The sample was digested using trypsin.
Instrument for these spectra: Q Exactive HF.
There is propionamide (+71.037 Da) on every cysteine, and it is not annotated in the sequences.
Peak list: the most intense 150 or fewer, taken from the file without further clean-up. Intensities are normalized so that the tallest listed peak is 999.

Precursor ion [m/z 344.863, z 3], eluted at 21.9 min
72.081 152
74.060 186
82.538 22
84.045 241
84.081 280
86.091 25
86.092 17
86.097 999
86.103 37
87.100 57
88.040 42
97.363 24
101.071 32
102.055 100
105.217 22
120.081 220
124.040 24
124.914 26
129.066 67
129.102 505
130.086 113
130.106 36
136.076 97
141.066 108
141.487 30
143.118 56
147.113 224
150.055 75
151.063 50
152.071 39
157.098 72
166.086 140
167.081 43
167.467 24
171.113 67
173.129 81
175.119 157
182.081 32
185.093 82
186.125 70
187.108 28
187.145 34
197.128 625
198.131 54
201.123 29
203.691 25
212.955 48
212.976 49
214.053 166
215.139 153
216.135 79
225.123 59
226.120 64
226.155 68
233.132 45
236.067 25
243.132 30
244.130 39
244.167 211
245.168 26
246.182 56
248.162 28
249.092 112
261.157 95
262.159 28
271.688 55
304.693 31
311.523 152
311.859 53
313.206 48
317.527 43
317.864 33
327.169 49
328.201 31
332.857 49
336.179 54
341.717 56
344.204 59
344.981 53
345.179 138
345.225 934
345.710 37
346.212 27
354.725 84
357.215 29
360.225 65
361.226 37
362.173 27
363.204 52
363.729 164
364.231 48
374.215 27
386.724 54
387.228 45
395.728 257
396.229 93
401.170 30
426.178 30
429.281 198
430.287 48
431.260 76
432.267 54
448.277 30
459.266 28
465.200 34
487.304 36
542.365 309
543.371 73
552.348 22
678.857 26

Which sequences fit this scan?
- ELTM[Oxidation]LGKPK [probable]

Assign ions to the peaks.
74.060 -> y1++; 84.045 -> imm E-H2O; 84.081 -> imm K-NH3; 86.097 -> imm L/I; 87.100 -> imm L/I iso1; 102.055 -> a1; 129.102 -> y1-H2O; 130.086 -> y1-NH3; 130.106 -> y1-H2O iso1; 147.113 -> y1; 215.139 -> a2; 225.123 -> b2-H2O; 226.155 -> y2-H2O; 243.132 -> b2; 244.167 -> y2; 245.168 -> y2 iso1; 271.688 -> y5++; 362.173 -> int(LTM[Oxidation]); 363.729 -> y7-CH4SO++; 364.231 -> y7-CH4SO++ iso1; 386.724 -> y7-H2O++; 387.228 -> y7-H2O++ iso1; 395.728 -> y7++; 396.229 -> y7++ iso1; 429.281 -> y4; 430.287 -> y4 iso1; 542.365 -> y5; 543.371 -> y5 iso1

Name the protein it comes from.
Transcription factor A, mitochondrial (TFAM, Q0II87), residues 148 to 156.